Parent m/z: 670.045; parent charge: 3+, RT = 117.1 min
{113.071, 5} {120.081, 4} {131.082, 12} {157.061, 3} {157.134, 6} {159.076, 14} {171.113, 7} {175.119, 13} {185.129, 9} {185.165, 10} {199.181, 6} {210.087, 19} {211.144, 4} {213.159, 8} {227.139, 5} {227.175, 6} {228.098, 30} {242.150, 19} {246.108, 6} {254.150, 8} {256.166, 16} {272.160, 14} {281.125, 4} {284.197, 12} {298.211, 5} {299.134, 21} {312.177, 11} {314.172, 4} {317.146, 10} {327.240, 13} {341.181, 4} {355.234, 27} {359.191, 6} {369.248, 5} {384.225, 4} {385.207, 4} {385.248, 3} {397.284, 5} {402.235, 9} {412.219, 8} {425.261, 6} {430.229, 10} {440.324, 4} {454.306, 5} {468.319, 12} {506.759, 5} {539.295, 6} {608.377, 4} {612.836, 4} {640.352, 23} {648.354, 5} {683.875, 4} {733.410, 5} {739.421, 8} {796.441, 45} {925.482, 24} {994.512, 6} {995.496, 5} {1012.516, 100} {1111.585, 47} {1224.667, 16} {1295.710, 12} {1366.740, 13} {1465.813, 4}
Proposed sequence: ASSALIVAALVSEGVTNIHR
Assignment confidence: 99%
Could also be: n/a
Mods: none
Formula: C87H150N26O28
Calculated mass: 2007.1113 Da
Explained intensity: 85%
Taxon: Helicobacter cinaedi
Annotated peaks:
a2+	131.082
internal-AL-CO	157.134
b2+	159.076
internal-VA	171.113
y1+	175.119
internal-AL	185.129
internal-IV-CO	185.165
internal-LI-CO	199.181
internal-IV	213.159
internal-LI	227.175
b3-H2O+	228.098
internal-VAA	242.150
b3+	246.108
internal-SAL-H2O	254.150
internal-AAL	256.166
internal-SAL	272.160
internal-IVA	284.197
internal-ALI	298.211
b4-H2O+	299.134
y2+	312.177
b4+	317.146
internal-IVAA	355.234
internal-SSAL	359.191
internal-ALIV	397.284
a5+	402.235
b5-H2O+	412.219
y3+	425.261
b5+	430.229
y9++	506.759
y11++	612.836
y5+	640.352
y12++	648.354
y13++	683.875
y14++	733.410
y6+	739.421
y7+	796.441
y8+	925.482
y9-H2O+	994.512
y9-NH3+	995.496
y9+	1012.516
y10+	1111.585
y11+	1224.667
y12+	1295.710
y13+	1366.740
y14+	1465.813

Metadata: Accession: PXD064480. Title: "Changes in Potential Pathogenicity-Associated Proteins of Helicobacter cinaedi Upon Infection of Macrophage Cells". The sample was obtained from Helicobacter cinaedi CCUG 18818 = ATCC BAA-847. Conditions of this sample: strain: ATCC BAA-847. The protease used was trypsin. These spectra were measured on Q Exactive HF.